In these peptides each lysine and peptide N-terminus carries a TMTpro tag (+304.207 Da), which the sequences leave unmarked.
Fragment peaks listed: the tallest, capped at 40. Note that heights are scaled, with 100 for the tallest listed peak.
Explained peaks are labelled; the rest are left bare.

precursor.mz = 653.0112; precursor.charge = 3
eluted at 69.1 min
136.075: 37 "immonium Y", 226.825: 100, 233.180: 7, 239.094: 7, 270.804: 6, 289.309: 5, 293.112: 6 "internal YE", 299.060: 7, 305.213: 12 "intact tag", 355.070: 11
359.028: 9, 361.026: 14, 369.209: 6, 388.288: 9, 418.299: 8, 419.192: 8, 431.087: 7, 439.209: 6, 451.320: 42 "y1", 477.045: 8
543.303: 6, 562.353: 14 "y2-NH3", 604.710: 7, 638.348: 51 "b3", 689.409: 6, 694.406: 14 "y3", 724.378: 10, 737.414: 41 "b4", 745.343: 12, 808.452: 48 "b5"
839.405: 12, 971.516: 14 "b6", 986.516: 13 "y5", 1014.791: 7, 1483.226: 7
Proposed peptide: DFAVAYYEDQK
Posterior probability: 0.99
Formula: C78[13C]14H135N15[15N]4O27; Monoisotopic mass: 1956.0126 Da; Mass error: -0.4 ppm; Explained intensity: 51%; Bonds covered: 6 of 10; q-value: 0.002; Source protein: Putative NAD(FAD)-dependent dehydrogenases (Bd1435, Q6MN28); Residues: 470-480; Protein's organism: Bdellovibrio bacteriovorus; Measured neutral mass: 1956.012 Da; Order taken from the database: D1-A3, Y7-E8, D9-Q10

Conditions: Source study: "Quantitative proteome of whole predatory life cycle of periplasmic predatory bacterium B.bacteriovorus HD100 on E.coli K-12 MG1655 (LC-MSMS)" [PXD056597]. Sampled organism(s): Bdellovibrio bacteriovorus HD100. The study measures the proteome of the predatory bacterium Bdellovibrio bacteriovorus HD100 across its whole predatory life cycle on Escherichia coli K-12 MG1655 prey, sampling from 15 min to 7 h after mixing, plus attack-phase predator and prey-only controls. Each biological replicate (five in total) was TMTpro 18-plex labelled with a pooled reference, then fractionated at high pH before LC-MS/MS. Experimental condition: strain: HD100 and K-12 MG1655; material: cell pellet; genotype: wild type; medium: Ca/HEPES buffer. The peptides result from digestion with trypsin. Acquisition was done on Orbitrap Fusion Lumos.